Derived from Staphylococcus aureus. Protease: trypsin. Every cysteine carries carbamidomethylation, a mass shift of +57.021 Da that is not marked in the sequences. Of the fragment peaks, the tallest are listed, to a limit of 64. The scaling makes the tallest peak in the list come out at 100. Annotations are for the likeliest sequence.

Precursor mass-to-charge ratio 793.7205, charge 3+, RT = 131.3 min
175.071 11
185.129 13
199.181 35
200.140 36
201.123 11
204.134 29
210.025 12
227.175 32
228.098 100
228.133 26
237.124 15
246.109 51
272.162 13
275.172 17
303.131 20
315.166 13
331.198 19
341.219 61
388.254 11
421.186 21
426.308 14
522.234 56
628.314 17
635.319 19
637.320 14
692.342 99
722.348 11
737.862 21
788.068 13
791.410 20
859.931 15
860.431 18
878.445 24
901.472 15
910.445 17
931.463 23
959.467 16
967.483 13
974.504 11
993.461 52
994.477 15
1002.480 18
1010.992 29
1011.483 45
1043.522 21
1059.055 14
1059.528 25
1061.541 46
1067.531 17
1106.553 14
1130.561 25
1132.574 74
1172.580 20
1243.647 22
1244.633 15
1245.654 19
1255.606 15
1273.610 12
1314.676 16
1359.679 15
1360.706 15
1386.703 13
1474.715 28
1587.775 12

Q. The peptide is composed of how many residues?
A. 22 residues in total.

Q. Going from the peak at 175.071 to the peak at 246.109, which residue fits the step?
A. The residue mass of alanine (A) is 71.037, which matches the gap of 71.038.

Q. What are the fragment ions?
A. 204.13 [y2+ +GK], 275.17 [y3+ +A], 388.25 [y4+ +L], 931.46 [y8+], 1059.53 [y9+ +Q], 1130.56 [y10+ +A], 1243.65 [y11+ +L], 1314.68 [y12+ +A], 1474.72 [y13+ +C], 737.86 [y13++], 859.93 [y15++ +MI], 910.45 [y16++ +T], 1010.99 [y18++ +SN], 1067.53 [y19++ +I], 175.07 [b2+ +SS], 246.11 [b3+ +A], 1002.48 [y18-NH3++], 228.10 [b3-H2O+], 272.16 [SAI internal], 303.13 [SNT internal], 315.17 [ISN internal], 860.43 [y15++ 13C]

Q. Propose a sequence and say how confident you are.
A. SSAISNTMICALAQHNYELAGK - 99%